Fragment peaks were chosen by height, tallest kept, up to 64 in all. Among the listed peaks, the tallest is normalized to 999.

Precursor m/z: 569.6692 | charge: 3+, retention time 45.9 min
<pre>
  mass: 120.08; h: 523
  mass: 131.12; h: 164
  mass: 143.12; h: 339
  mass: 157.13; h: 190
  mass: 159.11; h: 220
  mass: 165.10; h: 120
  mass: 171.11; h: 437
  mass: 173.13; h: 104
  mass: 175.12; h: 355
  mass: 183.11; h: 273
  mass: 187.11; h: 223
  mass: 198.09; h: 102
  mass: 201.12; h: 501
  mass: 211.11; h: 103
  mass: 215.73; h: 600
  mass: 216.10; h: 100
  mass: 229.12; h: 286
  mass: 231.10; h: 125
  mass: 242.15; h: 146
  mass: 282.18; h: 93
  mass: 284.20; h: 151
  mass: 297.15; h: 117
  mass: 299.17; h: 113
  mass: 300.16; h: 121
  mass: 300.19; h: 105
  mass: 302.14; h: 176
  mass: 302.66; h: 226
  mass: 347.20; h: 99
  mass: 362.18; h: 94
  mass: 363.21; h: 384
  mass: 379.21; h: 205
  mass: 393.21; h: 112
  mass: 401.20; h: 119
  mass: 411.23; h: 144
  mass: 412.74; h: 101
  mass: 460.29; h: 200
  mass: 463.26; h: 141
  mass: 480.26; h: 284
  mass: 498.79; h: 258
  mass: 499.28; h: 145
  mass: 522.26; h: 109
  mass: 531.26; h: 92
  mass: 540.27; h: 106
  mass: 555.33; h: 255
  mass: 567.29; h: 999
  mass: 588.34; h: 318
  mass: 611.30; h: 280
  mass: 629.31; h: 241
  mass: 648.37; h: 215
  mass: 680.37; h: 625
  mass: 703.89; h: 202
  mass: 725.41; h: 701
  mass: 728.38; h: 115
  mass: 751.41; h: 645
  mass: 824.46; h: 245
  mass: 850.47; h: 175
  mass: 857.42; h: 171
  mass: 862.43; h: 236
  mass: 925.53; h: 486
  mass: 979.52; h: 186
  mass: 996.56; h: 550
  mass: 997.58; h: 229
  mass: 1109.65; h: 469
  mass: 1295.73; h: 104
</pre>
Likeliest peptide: IGLQSVLATVHQLATR [0.99]
Modified residues: none
Formula: C75H131N23O22
Mass error: +1.1 ppm
Bond coverage: 13 of 15
Source protein: Talin 2 (EmuJ_001166200, A0A068XTY4)
Position in protein: 2455-2470
Precursor neutral mass: 1705.986 Da
Ions assigned:
m/z 143.12: a2
m/z 159.11: int(SV-CO)
m/z 165.10: y3-H2O²⁺
m/z 171.11: b2
m/z 173.13: int(TV-CO)
m/z 175.12: y1
m/z 183.11: int(TV-H2O)
m/z 187.11: int(SV)
m/z 198.09: int(QS-H2O)
m/z 201.12: int(TV)
m/z 216.10: int(QS)
m/z 242.15: int(LQ)
m/z 282.18: int(SVL-H2O)
m/z 284.20: b3
m/z 299.17: int(GLQ)
m/z 300.19: int(SVL)
m/z 347.20: y3
m/z 363.21: y6²⁺
m/z 412.74: y7²⁺
m/z 460.29: y4
m/z 463.26: y8²⁺
m/z 498.79: y9²⁺
m/z 499.28: b5
m/z 555.33: y10²⁺
m/z 588.34: y5
m/z 648.37: y12²⁺
m/z 703.89: y13-NH3²⁺
m/z 725.41: y6
m/z 824.46: y7
m/z 925.53: y8
m/z 979.52: y9-NH3
m/z 996.56: y9
m/z 1109.65: y10
m/z 1295.73: y12
Probable co-eluting peptide: EVVTEAVEVAISTGFR [z=3] - b2 229.12, y3 379.21, y4 480.26, y5 567.29, b6 629.31, y6 680.37, b7 728.38, y7 751.41, y8 850.47, b8 857.42

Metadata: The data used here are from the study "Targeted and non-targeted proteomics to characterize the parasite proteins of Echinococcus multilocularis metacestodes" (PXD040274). Biological source: Echinococcus multilocularis. Sample details: material: metacestode vesicle tissue; method: nanoLC C18, Q Exactive, data-dependent label-free. The peptides result from digestion with trypsin. These are HCD spectra.